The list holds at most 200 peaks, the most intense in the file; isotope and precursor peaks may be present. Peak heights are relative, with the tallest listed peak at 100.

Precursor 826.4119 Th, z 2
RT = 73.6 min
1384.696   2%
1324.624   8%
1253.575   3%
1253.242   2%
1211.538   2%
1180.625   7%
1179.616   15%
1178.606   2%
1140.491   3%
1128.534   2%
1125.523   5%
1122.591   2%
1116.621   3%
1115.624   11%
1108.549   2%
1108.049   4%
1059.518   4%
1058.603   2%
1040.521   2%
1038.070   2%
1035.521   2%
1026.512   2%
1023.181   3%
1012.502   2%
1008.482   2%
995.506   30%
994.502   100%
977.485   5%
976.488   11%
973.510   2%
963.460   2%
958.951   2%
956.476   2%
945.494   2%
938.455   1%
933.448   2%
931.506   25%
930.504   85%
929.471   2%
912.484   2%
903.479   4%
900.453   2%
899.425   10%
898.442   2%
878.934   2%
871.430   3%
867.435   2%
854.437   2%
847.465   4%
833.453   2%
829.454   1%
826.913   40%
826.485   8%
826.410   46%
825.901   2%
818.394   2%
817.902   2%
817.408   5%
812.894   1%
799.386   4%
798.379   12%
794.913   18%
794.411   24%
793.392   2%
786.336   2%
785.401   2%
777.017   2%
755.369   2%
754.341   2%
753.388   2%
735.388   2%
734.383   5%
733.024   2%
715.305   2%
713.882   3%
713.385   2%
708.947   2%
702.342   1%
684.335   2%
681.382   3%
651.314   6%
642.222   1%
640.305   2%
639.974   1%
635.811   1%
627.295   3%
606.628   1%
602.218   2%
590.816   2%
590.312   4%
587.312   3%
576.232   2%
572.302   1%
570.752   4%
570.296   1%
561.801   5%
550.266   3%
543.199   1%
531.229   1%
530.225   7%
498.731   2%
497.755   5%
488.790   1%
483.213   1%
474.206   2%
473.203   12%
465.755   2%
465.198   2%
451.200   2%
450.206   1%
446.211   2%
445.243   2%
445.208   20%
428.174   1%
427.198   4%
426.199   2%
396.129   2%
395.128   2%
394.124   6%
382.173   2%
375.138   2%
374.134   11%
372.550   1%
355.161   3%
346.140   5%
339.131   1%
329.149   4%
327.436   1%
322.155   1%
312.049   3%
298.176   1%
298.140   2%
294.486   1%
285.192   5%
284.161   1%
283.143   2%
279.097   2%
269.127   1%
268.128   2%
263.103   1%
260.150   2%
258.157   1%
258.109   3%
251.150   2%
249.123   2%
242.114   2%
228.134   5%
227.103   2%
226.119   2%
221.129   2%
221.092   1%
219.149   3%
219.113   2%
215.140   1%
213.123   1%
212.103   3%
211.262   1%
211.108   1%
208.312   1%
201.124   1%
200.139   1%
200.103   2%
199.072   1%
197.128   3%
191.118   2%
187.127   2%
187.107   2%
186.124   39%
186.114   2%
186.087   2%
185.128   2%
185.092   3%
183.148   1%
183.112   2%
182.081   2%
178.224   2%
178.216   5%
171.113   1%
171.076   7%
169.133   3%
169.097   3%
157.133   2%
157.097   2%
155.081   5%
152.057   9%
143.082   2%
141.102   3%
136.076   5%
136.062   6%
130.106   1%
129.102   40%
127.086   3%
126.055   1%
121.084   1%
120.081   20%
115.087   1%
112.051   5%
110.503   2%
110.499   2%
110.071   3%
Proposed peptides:
1) (-17.03)-QDFVGKPVFTVERM(+15.99), confident
Modifications: cyclisation to pyroglutamate on the N-terminus and oxidation on M14 | Molecular formula: C75H114N18O22S | Theoretical neutral mass: 1650.8076 Da | Error: +1.0 ppm | Intensity explained: 59% | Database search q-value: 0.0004 | From protein: Lon protease homolog, mitochondrial (LONP1, P36776) | Location: 743-756 | Taxon: Homo sapiens
Interpreted peaks: y8 at 994.502, y8-CH4SO at 930.504, parent 2+ at 826.410, parent 2+ isotope at 826.913, y8 isotope at 995.506, y8-CH4SO isotope at 931.506, parent-CH4SO 2+ at 794.411, immonium F at 120.081, a4 at 445.208, parent-CH4SO 2+ isotope at 794.913, y10 at 1179.616, b4 at 473.203, y6 at 798.379, y10-CH4SO at 1115.624, y8-H2O at 976.488, b3 at 374.134, b5 at 530.225, y10 isotope at 1180.625, y5 at 651.314, y6-CH4SO at 734.383, y9 2+ at 561.801, y8 2+ at 497.755, y8-H2O isotope at 977.485, parent-H2O 2+ at 817.408, a3 at 346.140, int. VGK at 285.192, y6 isotope at 799.386, y10 2+ at 590.312, y10-CH4SO isotope at 1116.621, y5-CH4SO at 587.312, y12 2+ isotope at 713.882, y12-CH4SO 2+ at 681.382, y4 at 550.266, int. PVFT at 445.243, y7-CH4SO at 833.453, y3 at 451.200, y12 2+ at 713.385, y6-CH4SO isotope at 735.388, b8 at 854.437, y9 at 1122.591, b4 isotope at 474.206, b7 at 755.369, y9-CH4SO at 1058.603, b6-H2O at 640.305, a4 isotope at 446.211, y10 2+ isotope at 590.816, parent-H2O 2+ isotope at 817.902, y8-CH4SO 2+ at 465.755, b3 isotope at 375.138, a2 at 199.072, y2 at 322.155, immonium F isotope at 121.084, b5 isotope at 531.229, y2-CH4SO at 258.157

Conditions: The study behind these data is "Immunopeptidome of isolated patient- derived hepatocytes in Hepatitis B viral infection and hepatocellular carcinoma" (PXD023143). The sample under study is from Homo sapiens. Experimental condition: extract: HLA-I bound peptides (immunoprecipitation). Digestion: none; peptides measured without protease treatment. The instrument was Orbitrap Fusion Lumos, and the fragmentation method was HCD.